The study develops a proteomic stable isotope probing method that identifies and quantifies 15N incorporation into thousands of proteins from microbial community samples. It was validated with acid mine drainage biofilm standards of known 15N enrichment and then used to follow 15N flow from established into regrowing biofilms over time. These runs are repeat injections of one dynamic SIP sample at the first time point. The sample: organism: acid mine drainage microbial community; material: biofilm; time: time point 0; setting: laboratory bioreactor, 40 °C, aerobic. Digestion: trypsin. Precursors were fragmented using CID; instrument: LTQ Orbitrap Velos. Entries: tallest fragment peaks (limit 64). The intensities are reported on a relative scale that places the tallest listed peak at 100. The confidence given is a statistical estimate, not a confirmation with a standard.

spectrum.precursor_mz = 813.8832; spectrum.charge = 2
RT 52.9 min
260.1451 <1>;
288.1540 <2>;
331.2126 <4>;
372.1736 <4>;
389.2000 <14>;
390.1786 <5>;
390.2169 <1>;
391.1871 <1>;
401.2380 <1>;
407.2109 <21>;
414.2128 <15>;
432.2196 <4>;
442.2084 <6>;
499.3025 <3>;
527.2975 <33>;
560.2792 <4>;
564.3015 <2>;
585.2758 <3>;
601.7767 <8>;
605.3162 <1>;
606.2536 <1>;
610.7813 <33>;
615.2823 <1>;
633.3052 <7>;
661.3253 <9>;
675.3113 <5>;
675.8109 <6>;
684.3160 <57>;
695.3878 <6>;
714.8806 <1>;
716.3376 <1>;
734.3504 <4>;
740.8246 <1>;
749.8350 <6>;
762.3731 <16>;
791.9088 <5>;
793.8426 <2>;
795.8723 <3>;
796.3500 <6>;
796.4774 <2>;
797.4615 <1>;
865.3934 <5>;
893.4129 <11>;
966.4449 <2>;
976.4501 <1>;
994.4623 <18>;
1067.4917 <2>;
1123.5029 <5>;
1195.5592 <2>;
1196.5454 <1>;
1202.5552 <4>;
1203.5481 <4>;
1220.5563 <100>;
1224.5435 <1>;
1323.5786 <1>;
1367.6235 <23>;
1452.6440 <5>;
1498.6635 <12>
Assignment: KMFPETMTTQQER
Certainty: firm, 99%
Molecular formula: C68H111N19O23S2
Calculated mass: 1625.7542 Da
Explained intensity: 80%
Measured neutral mass: 1625.752 Da
Order not fixed by the main ion series: Q11-E12
Peak identities: 260.1451 [b2]; 389.2000 [b3-H2O]; 407.2109 [b3]; 414.2128 [y3-H2O]; 432.2196 [y3]; 560.2792 [y4]; 601.7767 [y10-H2O(2+)]; 610.7813 [y10(2+)]; 633.3052 [b5]; 661.3253 [y5]; 675.3113 [y11-H2O(2+)]; 675.8109 [y11-H2O(2+)+i]; 684.3160 [y11(2+)]; 716.3376 [b6-H2O]; 734.3504 [b6]; 740.8246 [y12-H2O(2+)]; 749.8350 [y12(2+)]; 762.3731 [y6]; 865.3934 [b7]; 893.4129 [y7]; 966.4449 [b8]; 976.4501 [y8-H2O]; 994.4623 [y8]; 1067.4917 [b9]; 1123.5029 [y9]; 1202.5552 [y10-H2O]; 1203.5481 [y10-H2O+i]; 1220.5563 [y10]; 1367.6235 [y11]; 1452.6440 [b12]; 1498.6635 [y12]